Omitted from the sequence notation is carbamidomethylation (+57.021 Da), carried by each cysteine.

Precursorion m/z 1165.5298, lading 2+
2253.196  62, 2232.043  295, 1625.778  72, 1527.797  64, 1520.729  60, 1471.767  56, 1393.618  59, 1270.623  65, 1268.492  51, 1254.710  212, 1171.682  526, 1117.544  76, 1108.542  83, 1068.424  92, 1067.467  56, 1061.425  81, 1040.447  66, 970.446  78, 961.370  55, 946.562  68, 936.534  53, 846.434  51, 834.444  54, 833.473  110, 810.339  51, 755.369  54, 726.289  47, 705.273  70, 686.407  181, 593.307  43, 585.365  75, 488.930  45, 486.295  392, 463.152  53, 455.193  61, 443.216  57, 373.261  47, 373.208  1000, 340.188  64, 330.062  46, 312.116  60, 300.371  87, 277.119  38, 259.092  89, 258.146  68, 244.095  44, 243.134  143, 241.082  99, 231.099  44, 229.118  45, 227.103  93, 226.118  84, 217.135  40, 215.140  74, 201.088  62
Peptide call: IEEAM[Oxidation]DGSET[Phospho]PQLFTVLPEK
Probability correct: 0.90
Next best: IEEAM[Oxidation]DGS[Phospho]ETPQLFTVLPEK (confidence 0.10)
Too few site-determining ions to place the modification firmly.
Modified residues: oxidation on M5 and phosphorylation on T10; Elemental formula: C98H157N22O39PS; Precursor error: +0.6 ppm; Intensity explained: 65%; Cleavages seen: 10 of 19; Organism: Homo sapiens; Measured neutral mass: 2329.045 Da; Residues the ladder does not order: I1-E2, E3-A4, M5-D6, G7-T10, P11-Q12, P18-K20
Ion assignments (top candidate):
373.208 y(3)
1171.682 y(10)
486.295 y(4)
1254.710 y(11)-H3PO4
686.407 y(6)
243.134 b(2)
833.473 y(7)
241.082 internal EE-H2O
227.103 internal PE
259.092 internal EE
226.118 internal PQ
1061.425 b(10)-H3PO4
585.365 y(5)
215.140 a(2)
1625.778 y(14)
705.273 b(6)
258.146 y(2)-H2O
946.562 y(8)
1527.797 y(14)-H3PO4
340.188 internal LPE
201.088 internal EA
443.216 b(4)
463.152 internal EAM[Oxidation]D
231.099 internal EE-CO

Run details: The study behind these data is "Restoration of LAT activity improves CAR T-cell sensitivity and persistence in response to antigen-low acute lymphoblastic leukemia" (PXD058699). The sample is from Homo sapiens. The study asks why CD22BBz CAR T-cells respond poorly to antigen-low leukemia, using SILAC phosphoproteomics. CD22BBz CAR Jurkat cells were co-incubated for 15 minutes with NALM6 cells expressing wild-type or low CD22. Heavy and light CAR-Jurkat cells were mixed per replicate, with label-flip in two of four replicates. enzyme=trypsin. Which instrument? Q Exactive HF-X. Multiply charged fragments may be listed at their singly charged m/z, since the data were charge-deconvoluted.